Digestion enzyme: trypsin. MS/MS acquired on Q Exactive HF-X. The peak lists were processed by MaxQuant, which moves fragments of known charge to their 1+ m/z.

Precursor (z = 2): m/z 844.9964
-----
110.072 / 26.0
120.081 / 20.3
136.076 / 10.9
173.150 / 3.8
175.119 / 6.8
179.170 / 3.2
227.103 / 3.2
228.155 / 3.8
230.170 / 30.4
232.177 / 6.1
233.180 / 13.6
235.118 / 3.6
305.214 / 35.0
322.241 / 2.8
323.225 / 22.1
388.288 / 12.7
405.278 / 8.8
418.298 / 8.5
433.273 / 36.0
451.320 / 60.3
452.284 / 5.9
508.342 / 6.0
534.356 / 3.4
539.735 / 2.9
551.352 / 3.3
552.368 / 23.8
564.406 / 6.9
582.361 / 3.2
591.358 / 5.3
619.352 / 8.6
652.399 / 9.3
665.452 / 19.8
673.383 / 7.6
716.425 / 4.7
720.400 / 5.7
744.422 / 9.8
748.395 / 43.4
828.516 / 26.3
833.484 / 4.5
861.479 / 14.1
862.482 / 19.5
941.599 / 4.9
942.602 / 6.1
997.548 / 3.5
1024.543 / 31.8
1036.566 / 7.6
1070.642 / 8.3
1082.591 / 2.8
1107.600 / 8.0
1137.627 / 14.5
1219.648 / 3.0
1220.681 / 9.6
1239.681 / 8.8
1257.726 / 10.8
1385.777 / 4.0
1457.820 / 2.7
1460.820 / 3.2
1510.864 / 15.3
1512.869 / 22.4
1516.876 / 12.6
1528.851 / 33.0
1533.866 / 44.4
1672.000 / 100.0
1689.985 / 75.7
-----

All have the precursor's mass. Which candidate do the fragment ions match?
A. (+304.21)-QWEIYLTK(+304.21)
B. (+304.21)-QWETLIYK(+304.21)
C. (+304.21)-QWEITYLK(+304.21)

A; (+304.21)-QWEIYLTK(+304.21). Counting the matched b and y ions gives 12 for A, 6 for B and 9 for C.

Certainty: 0.99
Peak annotations: 451.32 -> y1, 552.37 -> y2, 665.45 -> y3, 828.52 -> y4, 941.60 -> y5, 1070.64 -> y6, 433.27 -> b1, 619.35 -> b2, 748.40 -> b3, 861.48 -> b4, 1024.54 -> b5, 1137.63 -> b6, 534.36 -> y2-H2O, 405.28 -> a1, 591.36 -> a2, 720.40 -> a3, 833.48 -> a4, 136.08 -> imm(Y), 305.21 -> whole tag